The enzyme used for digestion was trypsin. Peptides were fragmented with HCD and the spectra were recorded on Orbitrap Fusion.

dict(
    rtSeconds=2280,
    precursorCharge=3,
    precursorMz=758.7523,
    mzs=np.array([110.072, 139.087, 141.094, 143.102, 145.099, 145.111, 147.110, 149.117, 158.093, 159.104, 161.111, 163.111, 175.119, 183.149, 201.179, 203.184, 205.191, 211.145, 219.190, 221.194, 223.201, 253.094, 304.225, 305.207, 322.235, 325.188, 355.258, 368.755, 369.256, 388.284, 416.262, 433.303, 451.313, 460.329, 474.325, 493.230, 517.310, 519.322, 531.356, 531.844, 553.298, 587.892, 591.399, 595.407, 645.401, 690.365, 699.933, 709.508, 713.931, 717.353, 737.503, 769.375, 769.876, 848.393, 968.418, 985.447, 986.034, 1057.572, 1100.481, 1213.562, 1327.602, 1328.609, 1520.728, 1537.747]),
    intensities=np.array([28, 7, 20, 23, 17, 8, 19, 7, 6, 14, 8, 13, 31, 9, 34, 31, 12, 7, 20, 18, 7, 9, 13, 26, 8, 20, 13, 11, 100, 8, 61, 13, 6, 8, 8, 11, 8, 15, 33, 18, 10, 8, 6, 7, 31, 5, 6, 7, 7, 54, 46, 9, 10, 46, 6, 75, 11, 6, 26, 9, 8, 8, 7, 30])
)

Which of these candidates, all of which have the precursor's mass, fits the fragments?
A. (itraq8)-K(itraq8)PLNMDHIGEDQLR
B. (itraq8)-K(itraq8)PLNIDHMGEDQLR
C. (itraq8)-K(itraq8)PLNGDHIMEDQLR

Best fit: B

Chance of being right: 0.99
Identified fragments: imm. H = 110.07 | y1-NH3 = 158.09 | y1 = 175.12 | internal PL-CO = 183.15 | internal PL = 211.15 | internal DH = 253.09 | internal PLN = 325.19 | b1^2 = 369.26 | y3 = 416.26 | b3^2 = 474.33 | y8^2 = 493.23 | b4^2 = 531.36 | internal PLNID = 553.30 | b5^2 = 587.89 | b6^2 = 645.40 | a1 = 709.51 | b7^2 = 713.93 | y6 = 717.35 | b1 = 737.50 | y13^2 = 769.38 | y13^2+i = 769.88 | y7 = 848.39 | y8-NH3 = 968.42 | y8 = 985.45 | y9 = 1100.48 | y10 = 1213.56 | y11 = 1327.60 | y11+i = 1328.61 | y13-NH3 = 1520.73 | y13 = 1537.75